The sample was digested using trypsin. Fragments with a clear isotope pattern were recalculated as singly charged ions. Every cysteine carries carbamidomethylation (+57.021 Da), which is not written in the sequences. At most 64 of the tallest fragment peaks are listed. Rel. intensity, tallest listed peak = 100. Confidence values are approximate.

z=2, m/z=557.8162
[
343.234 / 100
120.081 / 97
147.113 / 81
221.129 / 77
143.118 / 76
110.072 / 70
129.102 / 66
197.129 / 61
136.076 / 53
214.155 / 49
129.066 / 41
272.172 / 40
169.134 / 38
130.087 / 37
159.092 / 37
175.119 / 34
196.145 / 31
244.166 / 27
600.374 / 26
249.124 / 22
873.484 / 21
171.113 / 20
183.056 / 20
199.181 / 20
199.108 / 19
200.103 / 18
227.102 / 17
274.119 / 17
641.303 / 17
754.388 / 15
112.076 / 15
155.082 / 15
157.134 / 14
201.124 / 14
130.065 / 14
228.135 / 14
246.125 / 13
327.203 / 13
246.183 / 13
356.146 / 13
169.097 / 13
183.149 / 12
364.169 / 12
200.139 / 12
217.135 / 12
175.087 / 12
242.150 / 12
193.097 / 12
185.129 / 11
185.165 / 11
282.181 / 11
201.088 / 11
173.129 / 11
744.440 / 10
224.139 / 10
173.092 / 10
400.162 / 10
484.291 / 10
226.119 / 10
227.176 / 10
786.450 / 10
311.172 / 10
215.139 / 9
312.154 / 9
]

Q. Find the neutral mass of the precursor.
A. By the relation M = (m/z − 1.00728) × 2, M is 1113.618 Da.

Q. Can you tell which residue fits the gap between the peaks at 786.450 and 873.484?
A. gap=87.034; residue=serine (S); residue mass=87.032

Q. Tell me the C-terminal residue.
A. Lysine [K].

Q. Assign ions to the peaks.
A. y1 = 147.113, y2 = 246.183, y3 = 343.234, y6 = 600.374, y7 = 786.450, y8 = 873.484, b2 = 242.150, y1-H2O = 129.102, y1-NH3 = 130.087, b2-H2O = 224.139, b3-H2O = 311.172, b3-NH3 = 312.154, b6-H2O = 641.303, b7-H2O = 754.388, a2 = 214.155, immonium W = 159.092

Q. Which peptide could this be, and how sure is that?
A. QISWSGIPVK
Chance of being right: 99%